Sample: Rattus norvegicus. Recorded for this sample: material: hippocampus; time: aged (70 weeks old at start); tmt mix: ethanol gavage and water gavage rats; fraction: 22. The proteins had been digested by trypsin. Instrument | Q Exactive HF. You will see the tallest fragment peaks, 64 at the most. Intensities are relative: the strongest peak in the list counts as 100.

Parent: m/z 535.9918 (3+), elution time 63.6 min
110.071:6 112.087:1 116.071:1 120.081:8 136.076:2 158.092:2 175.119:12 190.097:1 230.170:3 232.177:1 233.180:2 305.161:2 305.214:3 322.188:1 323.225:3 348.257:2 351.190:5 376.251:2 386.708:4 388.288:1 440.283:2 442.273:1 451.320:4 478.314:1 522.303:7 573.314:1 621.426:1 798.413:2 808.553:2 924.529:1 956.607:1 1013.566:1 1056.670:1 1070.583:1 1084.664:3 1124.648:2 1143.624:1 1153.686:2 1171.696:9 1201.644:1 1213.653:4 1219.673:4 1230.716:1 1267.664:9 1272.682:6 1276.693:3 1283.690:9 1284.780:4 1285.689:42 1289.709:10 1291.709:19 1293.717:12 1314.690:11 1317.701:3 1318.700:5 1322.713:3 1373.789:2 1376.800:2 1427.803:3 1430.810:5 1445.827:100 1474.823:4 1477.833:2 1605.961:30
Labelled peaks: 112.09 imm R-NH3, 120.08 imm F, 158.09 y1-NH3, 175.12 y1, 305.16 y2-NH3, 305.21 intact tag, 322.19 y2, 348.26 a1, 376.25 b1, 478.31 b3++, 522.30 y4, 798.41 y6, 808.55 b2, 1056.67 a4, 1084.66 b4, 1153.69 b5-H2O, 1171.70 b5, 1230.72 y7, 1284.78 b6, 1605.96 precursor
Possible identities: {"[+304.2071]-AK[+304.2071]FESLFR": "almost certain"}
PTMs: a TMTpro tag on the N-terminus and a TMTpro tag on K2 | Explained intensity: 24% | Bond coverage: 7 of 7 | Order taken from the database: none